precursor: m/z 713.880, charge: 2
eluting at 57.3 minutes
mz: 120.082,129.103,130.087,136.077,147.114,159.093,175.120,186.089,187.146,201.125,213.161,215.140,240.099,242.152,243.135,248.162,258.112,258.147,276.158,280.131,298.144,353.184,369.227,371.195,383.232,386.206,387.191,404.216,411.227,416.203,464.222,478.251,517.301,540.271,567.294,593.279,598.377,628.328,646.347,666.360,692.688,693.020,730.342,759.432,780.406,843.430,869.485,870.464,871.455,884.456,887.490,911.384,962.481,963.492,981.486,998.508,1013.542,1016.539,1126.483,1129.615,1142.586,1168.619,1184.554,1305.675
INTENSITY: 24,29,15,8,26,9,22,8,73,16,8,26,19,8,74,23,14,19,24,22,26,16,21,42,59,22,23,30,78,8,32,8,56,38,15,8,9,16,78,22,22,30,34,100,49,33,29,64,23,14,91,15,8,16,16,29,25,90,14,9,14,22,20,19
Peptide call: (-17.03)-QSVLEQLELQEK
Conf.: firm, 99%
Elemental formula: C62H103N15O23
Monoisotopic mass: 1425.7351 Da
Taxon: Homo sapiens
Interpreted peaks:
129.10  y1-H2O
130.09  y1-NH3
147.11  y1
213.16  int. VL
215.14  int. LE-CO
240.10  int. EQ-H2O
242.15  int. QL
243.14  int. LE
258.11  int. EQ
258.15  y2-H2O
276.16  y2
280.13  b3-H2O
298.14  b3
353.18  int. LEQ-H2O
371.20  int. LEQ
383.23  a4
386.21  y3-H2O
387.19  y3-NH3
404.22  y3
411.23  b4
517.30  y4
540.27  b5
628.33  y5-H2O
646.35  y5
759.43  y6
869.49  y7-H2O
870.46  y7-NH3
887.49  y7
1016.54  y8
1129.62  y9

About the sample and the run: Taxonomy: Homo sapiens. Fragment ions were generated by HCD.